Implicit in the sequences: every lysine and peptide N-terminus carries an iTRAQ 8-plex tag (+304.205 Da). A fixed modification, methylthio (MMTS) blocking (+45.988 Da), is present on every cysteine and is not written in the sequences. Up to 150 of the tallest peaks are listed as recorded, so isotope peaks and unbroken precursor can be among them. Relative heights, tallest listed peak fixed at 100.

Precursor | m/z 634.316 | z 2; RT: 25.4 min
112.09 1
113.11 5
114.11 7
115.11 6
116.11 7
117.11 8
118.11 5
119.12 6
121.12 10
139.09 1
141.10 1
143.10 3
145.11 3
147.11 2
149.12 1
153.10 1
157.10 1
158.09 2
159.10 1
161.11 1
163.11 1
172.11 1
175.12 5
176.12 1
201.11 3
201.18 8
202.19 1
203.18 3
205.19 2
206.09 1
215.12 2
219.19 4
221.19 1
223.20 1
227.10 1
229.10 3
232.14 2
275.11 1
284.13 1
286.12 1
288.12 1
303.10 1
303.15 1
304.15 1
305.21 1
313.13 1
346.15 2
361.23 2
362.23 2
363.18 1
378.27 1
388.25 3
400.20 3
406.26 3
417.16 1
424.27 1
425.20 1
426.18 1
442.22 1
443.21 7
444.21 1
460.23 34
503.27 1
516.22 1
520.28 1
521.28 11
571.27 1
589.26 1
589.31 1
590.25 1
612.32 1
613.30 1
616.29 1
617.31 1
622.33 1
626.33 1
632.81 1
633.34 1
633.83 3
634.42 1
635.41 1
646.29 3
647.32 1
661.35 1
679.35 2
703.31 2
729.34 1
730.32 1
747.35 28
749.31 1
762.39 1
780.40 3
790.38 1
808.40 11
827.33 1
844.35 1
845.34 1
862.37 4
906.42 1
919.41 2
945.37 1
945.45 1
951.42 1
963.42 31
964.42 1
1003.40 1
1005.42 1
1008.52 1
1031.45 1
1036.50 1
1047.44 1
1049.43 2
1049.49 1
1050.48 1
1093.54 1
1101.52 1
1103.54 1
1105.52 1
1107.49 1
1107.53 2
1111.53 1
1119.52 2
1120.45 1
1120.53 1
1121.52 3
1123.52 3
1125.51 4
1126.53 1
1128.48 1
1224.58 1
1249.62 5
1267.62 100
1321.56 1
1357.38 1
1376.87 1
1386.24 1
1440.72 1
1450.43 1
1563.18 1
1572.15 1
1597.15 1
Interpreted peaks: 175.12 y1, 232.14 y2, 363.18 y3, 460.23 y4, 646.29 y6, 747.35 y7, 862.37 y8, 406.26 b1, 521.28 b2, 622.33 b3, 679.35 b4, 808.40 b5, 1036.50 b7, 158.09 y1-NH3, 215.12 y2-NH3, 346.15 y3-NH3, 442.22 y4-H2O, 443.21 y4-NH3, 571.27 y5-H2O, 729.34 y7-H2O, 730.32 y7-NH3, 845.34 y8-NH3, 661.35 b4-H2O, 790.38 b5-H2O, 378.27 a1, 780.40 a5, 1267.62 precursor, 112.09 immonium R-NH3, 113.11 reporter ion, 114.11 reporter ion, 115.11 reporter ion, 116.11 reporter ion, 117.11 reporter ion, 118.11 reporter ion, 119.12 reporter ion, 121.12 reporter ion, 176.12 y1 isotope, 444.21 y4-NH3 isotope
Rank 1: TDTGEPMGR [99%]
Molecular formula: C44[13C]7H86N15[15N]O19S; Calculated mass: 1266.6181 Da; Matched intensity: 67%; Cleavages seen: 8 of 8; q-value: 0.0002; Source protein: Heat shock protein HSP 90-alpha (HSP90AA1, P07900); Protein's organism: Homo sapiens; Residues the ladder does not order: none

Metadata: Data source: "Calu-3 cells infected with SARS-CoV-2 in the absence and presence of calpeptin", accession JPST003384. Sample organism: Homo sapiens. Experimental condition: strain: Calu-3; material: cells. Cleaved with trypsin. The mass spectrometer was TripleTOF 5600.